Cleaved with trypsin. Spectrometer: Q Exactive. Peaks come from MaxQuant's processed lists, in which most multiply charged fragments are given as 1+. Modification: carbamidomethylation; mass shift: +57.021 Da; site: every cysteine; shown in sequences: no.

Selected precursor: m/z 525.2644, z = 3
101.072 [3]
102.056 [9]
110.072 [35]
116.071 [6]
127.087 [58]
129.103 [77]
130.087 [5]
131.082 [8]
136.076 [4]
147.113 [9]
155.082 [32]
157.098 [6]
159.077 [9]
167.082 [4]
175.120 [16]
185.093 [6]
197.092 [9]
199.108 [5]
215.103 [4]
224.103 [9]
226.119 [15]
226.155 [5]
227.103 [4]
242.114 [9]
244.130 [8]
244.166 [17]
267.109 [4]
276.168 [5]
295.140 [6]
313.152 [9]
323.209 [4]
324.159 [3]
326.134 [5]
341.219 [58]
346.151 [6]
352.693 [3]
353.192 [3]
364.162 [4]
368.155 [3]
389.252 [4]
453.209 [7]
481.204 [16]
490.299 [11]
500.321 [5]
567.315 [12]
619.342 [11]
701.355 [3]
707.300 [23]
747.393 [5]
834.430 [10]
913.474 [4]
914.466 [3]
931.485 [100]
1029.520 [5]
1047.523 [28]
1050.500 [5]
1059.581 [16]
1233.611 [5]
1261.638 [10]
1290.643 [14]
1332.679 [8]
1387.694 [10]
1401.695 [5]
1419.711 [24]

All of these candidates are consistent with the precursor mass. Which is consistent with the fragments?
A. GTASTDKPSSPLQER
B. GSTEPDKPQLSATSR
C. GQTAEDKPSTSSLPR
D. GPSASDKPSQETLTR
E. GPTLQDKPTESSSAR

Which one? D, GPSASDKPSQETLTR. Count of matched b and y ions: 3 for A, 1 for B, 2 for C, 14 for D and 3 for E.

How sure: 0.99
What each peak is:
m/z 931.485: y(8)
m/z 127.087: a(2)
m/z 155.082: b(2)
m/z 1419.711: y(13)
m/z 175.120: y(1)
m/z 1059.581: y(9)
m/z 619.342: y(5)
m/z 490.299: y(4)
m/z 834.430: y(7)
m/z 1261.638: y(11)
m/z 159.077: int. SA
m/z 102.056: imm(E)
m/z 224.103: b(3)-H2O
m/z 242.114: b(3)
m/z 313.152: b(4)
m/z 131.082: int. SA-CO
m/z 1332.679: y(12)
m/z 244.130: int. DK
m/z 295.140: b(4)-H2O
m/z 157.098: int. PS-CO
m/z 185.093: int. PS
m/z 226.155: int. KP
m/z 276.168: y(2)
m/z 1401.695: y(13)-H2O
m/z 167.082: int. PS-H2O
m/z 389.252: y(3)
m/z 913.474: y(8)-H2O
m/z 101.072: imm(Q)
m/z 701.355: y(13)-H2O^2+
m/z 914.466: y(8)-NH3